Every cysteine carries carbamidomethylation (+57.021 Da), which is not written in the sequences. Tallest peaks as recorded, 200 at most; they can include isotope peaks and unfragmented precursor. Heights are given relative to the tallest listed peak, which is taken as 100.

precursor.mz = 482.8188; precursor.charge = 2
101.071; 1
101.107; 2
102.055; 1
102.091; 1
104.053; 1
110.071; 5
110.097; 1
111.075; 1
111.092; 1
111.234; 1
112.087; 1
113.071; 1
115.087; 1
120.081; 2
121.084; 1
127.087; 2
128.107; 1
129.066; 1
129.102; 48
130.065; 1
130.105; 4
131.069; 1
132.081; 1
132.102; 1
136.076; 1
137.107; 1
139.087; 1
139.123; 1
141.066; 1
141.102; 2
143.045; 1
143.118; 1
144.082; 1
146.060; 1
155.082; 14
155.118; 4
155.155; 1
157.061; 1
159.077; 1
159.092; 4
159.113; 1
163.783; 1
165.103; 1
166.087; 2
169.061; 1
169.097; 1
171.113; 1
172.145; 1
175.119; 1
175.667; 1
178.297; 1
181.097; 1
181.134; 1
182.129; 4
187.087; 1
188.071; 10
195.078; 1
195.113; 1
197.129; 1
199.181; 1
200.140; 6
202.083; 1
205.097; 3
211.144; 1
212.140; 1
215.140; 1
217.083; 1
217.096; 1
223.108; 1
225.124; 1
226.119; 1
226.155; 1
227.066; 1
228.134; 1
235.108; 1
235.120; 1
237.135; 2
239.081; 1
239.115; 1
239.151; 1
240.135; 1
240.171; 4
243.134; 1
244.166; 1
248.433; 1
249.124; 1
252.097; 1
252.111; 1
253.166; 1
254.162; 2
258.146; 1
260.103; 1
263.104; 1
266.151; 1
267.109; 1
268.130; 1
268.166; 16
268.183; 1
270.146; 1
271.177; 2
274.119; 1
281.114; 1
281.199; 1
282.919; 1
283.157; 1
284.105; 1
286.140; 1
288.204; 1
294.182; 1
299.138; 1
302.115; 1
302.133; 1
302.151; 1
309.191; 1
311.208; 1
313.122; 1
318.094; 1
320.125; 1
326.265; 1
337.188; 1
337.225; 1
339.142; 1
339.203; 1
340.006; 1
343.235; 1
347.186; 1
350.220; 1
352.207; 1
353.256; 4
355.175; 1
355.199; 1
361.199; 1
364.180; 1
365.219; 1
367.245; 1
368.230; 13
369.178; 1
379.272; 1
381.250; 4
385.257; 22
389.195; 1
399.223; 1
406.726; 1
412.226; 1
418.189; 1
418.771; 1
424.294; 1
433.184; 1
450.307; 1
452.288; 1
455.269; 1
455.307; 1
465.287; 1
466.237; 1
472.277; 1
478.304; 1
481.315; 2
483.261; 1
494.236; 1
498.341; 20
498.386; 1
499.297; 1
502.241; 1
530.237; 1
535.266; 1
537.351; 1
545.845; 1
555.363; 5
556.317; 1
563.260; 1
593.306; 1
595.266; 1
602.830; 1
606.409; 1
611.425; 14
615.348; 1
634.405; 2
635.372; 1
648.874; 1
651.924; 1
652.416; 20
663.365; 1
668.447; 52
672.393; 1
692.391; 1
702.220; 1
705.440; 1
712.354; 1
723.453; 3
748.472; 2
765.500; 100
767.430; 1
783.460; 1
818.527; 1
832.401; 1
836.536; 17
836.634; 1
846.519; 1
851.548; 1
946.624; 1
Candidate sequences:
#1 KAPGIIPRL (prob. 99%)
Modified residues: none | Chemical formula: C45H81N13O10 | Theoretical neutral mass: 963.6229 Da | Share of listed intensity explained: 61% | Bond coverage: 8 of 8 | From protein: ATP synthase subunit alpha, mitochondrial (atp-1, Q9XXK1) | Position in protein: 160-168 | Species: Caenorhabditis elegans | Precursor neutral mass: 963.623 Da | Residues whose order the peaks leave open: none
Identified fragments: a1+ (101.107); Imm-R-NH3 (112.087); PG-CO internal (127.087); y1+ (132.102); GI-CO internal (143.118); PG internal (155.082); b4-NH3++ (169.097); GI internal (171.113); a2+ (172.145); b2-H2O+ (182.129); b2+ (200.140); IP internal (211.144); APG internal (226.119); PR internal (254.162); PGI internal (268.166); y2-NH3+ (271.177); y2+ (288.204); b4-NH3+ (337.188); APGI internal (339.203); y3-H2O+ (367.245); y3-NH3+ (368.230); PGII internal (381.250); y3+ (385.257); y8++ (418.771); PGIIP internal (478.304); y4+ (498.341); y5+ (611.425); PGIIPR internal (634.405); y6+ (668.447); y7-NH3+ (748.472); y7+ (765.500); y8+ (836.536)

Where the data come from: Sample: Caenorhabditis elegans. The protein sample was treated with chymotrypsin for digestion.